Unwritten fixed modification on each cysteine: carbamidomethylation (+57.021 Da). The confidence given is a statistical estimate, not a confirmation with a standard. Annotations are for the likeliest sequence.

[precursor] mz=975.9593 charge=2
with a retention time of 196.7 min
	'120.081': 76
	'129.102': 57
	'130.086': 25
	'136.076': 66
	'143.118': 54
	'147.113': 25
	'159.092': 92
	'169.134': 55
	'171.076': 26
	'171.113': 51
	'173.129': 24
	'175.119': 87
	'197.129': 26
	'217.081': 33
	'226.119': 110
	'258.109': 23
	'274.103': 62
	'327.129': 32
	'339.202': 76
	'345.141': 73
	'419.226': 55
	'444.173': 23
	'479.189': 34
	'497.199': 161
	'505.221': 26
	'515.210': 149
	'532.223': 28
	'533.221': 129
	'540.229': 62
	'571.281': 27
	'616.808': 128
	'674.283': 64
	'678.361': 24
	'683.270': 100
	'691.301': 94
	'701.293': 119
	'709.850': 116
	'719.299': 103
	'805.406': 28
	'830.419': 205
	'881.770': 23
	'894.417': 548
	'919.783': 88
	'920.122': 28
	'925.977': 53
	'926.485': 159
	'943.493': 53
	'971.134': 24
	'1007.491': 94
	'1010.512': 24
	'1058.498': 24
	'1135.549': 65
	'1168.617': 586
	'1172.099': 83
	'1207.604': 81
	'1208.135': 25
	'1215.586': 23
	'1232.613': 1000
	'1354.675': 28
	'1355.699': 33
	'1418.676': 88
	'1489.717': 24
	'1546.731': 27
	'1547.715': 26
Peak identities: y1 (175.119), y4 (540.229), y8 (894.417), y9 (1007.491), y10 (1135.549), y11 (1232.613), y11 2+ (616.808), y12 (1418.676), y12 2+ (709.850), y13 (1489.717), y14 (1546.731), b6 (533.221), b7 (719.299), y8-CH4SO (830.419), y11-CH4SO (1168.617), y11-NH3 (1215.586), b2-H2O (171.076), b3-H2O (258.109), b5-H2O (444.173), b6-H2O (515.210), b7-H2O (701.293), a6 (505.221), a7 (691.301), int. GL-CO (143.118), int. GL (171.113), int. SE (217.081), int. PQ (226.119), int. SEG (274.103), int. PQL (339.202), int. SEGA (345.141), imm W (159.092)
Top candidate: STSEGAWPQLPSGLSM(ox)MR, possible, 50% or STSEGAWPQLPSGLSMM(ox)R, possible, 45%
Positional isomers that this scan does not fully resolve.
From protein: Gasdermin-D (GSDMD, P57764)
Observed mass: 1949.904 Da

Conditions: Biological source: Homo sapiens. Cleaved with trypsin. The experiment used HCD for fragmentation.